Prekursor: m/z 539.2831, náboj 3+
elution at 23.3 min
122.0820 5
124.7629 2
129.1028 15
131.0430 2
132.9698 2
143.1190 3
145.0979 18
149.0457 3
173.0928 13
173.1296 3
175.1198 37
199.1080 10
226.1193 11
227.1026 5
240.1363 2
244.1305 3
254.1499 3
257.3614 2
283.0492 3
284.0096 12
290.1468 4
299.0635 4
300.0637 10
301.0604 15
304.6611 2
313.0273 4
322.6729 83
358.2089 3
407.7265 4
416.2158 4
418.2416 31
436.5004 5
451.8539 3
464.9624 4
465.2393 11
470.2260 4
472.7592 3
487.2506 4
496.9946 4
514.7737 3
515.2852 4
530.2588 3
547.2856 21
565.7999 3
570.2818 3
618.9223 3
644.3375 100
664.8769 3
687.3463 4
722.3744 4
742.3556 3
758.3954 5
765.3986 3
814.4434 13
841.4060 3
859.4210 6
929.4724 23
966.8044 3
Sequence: TADKATVN[+0.9840]GLPEKDR
Match confidence: 0.99
Calculated monoisotopic mass: 1614.8213 Da | Explained intensity: 72% | Bonds covered: 12 of 14 | Protein: Leukocyte-associated immunoglobulin-like receptor 1 (LAIR1, Q6GTX8) | Organism: Homo sapiens | Observed mass: 1614.827 Da | Residues the ladder does not order: T1-A2, D3-K4
Interpreted peaks: 175.12 is y(1) +R | 290.15 is y(2) +D | 418.24 is y(3) +K | 547.29 is y(4) +E | 644.34 is y(5) +P | 322.67 is y(5)++ | 814.44 is y(7) +GL | 407.73 is y(7)++ | 929.47 is y(8) +N[+0.9840] | 465.24 is y(8)++ | 514.77 is y(9)++ +V | 722.37 is y(13)++ | 173.09 is b(2) +TA | 416.22 is b(4) +DK | 487.25 is b(5) +A | 244.13 is b(5)++ | 859.42 is b(9) | 530.26 is y(4)-NH3 | 470.23 is b(5)-NH3 | 841.41 is b(9)-H2O | 145.10 is a(2) | 199.11 is PE-CO internal | 227.10 is PE internal

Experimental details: The sample was prepared from Homo sapiens. Enzymatic digestion was performed using trypsin. Fragmentation: HCD.